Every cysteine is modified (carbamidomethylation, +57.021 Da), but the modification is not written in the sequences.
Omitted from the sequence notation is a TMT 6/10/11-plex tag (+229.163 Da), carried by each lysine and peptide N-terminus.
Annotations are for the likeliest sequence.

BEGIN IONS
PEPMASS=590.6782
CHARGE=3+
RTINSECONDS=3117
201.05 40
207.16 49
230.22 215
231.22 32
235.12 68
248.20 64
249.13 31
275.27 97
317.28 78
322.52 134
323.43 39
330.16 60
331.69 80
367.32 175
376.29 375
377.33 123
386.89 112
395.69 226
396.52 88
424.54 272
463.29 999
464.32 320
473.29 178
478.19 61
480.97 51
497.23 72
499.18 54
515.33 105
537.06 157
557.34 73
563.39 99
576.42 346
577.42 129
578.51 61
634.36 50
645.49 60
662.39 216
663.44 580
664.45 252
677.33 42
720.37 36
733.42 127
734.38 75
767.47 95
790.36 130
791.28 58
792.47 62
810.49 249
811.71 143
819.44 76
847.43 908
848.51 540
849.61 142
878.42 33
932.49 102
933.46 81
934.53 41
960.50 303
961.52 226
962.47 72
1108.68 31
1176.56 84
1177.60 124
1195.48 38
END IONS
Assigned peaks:
* 376.29 = y1
* 463.29 = y2
* 576.42 = y3
* 663.44 = y4
* 810.49 = y5
* 1108.68 = y9
* 317.28 = b1
* 515.33 = b3
* 662.39 = b4
* 733.42 = b5
* 367.32 = b5²⁺
* 790.36 = b6
* 395.69 = b6²⁺
* 847.43 = b7
* 424.54 = b7²⁺
* 960.50 = b8
* 480.97 = b8²⁺
* 792.47 = y5-H2O
* 497.23 = b3-H2O
* 386.89 = b6-H2O²⁺
* 634.36 = a4
* 377.33 = y1 iso1
* 464.32 = y2 iso1
* 577.42 = y3 iso1
* 664.45 = y4 iso1
* 734.38 = b5 iso1
* 791.28 = b6 iso1
* 848.51 = b7 iso1
* 961.52 = b8 iso1
Candidate peptides:
1. SPTFAGGLFSISK	99%
Formula: C77[13C]8H134N16[15N]2O22
Theoretical neutral mass: 1769.0129 Da
Taxon: Mus musculus

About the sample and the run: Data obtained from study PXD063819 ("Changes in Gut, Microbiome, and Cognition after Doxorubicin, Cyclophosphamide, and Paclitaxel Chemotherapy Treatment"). Species of origin: Mus musculus. The enzyme used for digestion was trypsin. Spectra were acquired on Orbitrap Eclipse. Fragment tolerance: 0.5 m/z.